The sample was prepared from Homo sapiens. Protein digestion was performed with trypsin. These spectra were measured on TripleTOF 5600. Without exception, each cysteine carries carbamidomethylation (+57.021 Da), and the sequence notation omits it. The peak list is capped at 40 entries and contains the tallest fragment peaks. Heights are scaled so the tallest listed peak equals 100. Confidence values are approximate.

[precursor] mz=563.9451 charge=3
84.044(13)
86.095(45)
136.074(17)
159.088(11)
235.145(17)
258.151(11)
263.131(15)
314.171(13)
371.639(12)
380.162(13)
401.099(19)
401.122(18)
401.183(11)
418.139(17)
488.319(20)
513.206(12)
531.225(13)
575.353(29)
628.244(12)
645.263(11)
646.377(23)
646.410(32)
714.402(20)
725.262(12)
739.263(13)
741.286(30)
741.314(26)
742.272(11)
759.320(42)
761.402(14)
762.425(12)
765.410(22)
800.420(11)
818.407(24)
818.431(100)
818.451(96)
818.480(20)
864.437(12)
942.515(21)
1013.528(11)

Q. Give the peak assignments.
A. 84.044 -> imm. E-H2O, 86.095 -> imm. L/I, 418.139 -> b3, 488.319 -> y4, 513.206 -> b4-H2O, 531.225 -> b4, 575.353 -> y5, 628.244 -> b5-NH3, 645.263 -> b5, 646.377 -> y6, 741.286 -> b6-H2O, 742.272 -> b6-NH3, 759.320 -> b6, 761.402 -> y7, 800.420 -> y8-H2O, 818.431 -> y8

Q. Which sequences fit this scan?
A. QECLNNIGDASSLIR (confidence 99%)

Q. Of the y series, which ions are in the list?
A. y4, y5, y6, y7 and y8.

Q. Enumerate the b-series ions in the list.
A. b3, b4, b5 and b6.

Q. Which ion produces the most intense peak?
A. At m/z 818.431 the ion is y8, which denotes the last 8 residues (GDASSLIR), charge 1+.

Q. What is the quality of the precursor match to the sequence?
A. The expected m/z is 563.9457, making the error -1.0 ppm.